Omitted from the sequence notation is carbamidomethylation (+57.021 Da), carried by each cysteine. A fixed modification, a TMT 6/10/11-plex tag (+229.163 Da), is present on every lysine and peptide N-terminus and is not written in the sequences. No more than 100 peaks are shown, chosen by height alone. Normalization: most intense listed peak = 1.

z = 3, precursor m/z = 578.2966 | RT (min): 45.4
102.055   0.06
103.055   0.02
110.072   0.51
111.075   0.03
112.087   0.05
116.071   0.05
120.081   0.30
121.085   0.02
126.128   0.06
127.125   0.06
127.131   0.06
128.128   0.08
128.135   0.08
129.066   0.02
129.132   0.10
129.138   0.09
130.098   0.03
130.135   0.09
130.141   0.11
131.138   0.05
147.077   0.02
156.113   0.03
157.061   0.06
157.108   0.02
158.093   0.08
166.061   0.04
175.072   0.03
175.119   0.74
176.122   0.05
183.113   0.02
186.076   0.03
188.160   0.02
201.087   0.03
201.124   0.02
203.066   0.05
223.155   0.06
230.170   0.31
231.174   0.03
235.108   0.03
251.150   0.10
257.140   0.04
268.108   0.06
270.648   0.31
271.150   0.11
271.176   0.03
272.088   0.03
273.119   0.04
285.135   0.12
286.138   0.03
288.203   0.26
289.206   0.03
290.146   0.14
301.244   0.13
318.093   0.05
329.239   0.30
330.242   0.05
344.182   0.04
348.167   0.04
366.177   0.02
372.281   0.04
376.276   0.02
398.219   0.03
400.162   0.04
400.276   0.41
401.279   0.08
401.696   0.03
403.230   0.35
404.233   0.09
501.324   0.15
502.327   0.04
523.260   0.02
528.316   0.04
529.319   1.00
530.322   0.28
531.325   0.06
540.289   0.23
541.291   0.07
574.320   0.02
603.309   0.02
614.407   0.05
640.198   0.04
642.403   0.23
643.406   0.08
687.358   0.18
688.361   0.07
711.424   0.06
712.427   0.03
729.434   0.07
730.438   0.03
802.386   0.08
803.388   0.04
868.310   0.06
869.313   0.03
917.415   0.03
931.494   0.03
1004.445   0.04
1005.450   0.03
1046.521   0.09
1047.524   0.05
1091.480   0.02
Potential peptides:
- VAELSSDDFHLDR [almost certain]
Molecular formula: C72[13C]4H118N19[15N]O26
Explained intensity: 90%
Source protein: Golgi apparatus protein 1 (Glg1, Q61543)
Precursor neutral mass: 1731.868 Da
Assigned peaks:
m/z 102.055: Imm-E
m/z 110.072: Imm-H
m/z 111.075: Imm-H isotope
m/z 112.087: Imm-R-NH3
m/z 120.081: Imm-F
m/z 121.085: Imm-F isotope
m/z 126.128: reporter
m/z 127.125: reporter
m/z 127.131: reporter
m/z 128.128: reporter
m/z 128.135: reporter
m/z 129.132: reporter
m/z 129.138: reporter
m/z 130.135: reporter
m/z 130.141: reporter
m/z 131.138: reporter
m/z 147.077: internal SS-CO
m/z 157.061: internal SS-H2O
m/z 157.108: y1-H2O
m/z 158.093: y1-NH3
m/z 175.072: internal SS
m/z 175.119: y1
m/z 176.122: y1 isotope
m/z 183.113: internal LS-H2O
m/z 201.087: internal AE
m/z 201.124: internal LS
m/z 203.066: internal SD
m/z 223.155: internal HL-CO
m/z 230.170: intact tag
m/z 231.174: intact tag isotope
m/z 251.150: internal HL
m/z 257.140: internal FH-CO
m/z 270.648: y4^2
m/z 271.150: y4^2 isotope
m/z 273.119: y2-NH3
m/z 285.135: internal FH
m/z 286.138: internal FH isotope
m/z 290.146: y2
m/z 301.244: a1
m/z 318.093: internal SDD
m/z 329.239: b1
m/z 330.242: b1 isotope
m/z 344.182: y5^2
m/z 366.177: internal HLD
m/z 372.281: a2
m/z 398.219: internal FHL
m/z 400.162: internal DFH
m/z 400.276: b2
m/z 401.279: b2 isotope
m/z 401.696: y6^2
m/z 403.230: y3
m/z 404.233: y3 isotope
m/z 501.324: a3
m/z 502.327: a3 isotope
m/z 523.260: y4-NH3
m/z 529.319: b3
m/z 530.322: b3 isotope
m/z 531.325: b3 2nd isotope
m/z 540.289: y4
m/z 541.291: y4 isotope
m/z 614.407: a4
m/z 642.403: b4
m/z 643.406: b4 isotope
m/z 687.358: y5
m/z 688.361: y5 isotope
m/z 711.424: b5-H2O
m/z 712.427: b5-H2O isotope
m/z 729.434: b5
m/z 730.438: b5 isotope
m/z 802.386: y6
m/z 803.388: y6 isotope
m/z 917.415: y7
m/z 931.494: b7
m/z 1004.445: y8
m/z 1005.450: y8 isotope
m/z 1046.521: b8
m/z 1047.524: b8 isotope
m/z 1091.480: y9

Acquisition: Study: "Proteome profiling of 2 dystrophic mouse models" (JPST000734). Source species: Mus musculus. Sample details: strain: C57BL/6 background; material: tibialis anterior muscle; health: mixed: healthy and Duchenne muscular dystrophy models; time: 16 weeks of age; multiplexed genotypes: wild type, mdx, mdx52 (3 mice each); fraction: IEF fraction 24. The digestion used trypsin. These are HCD spectra acquired on Q Exactive.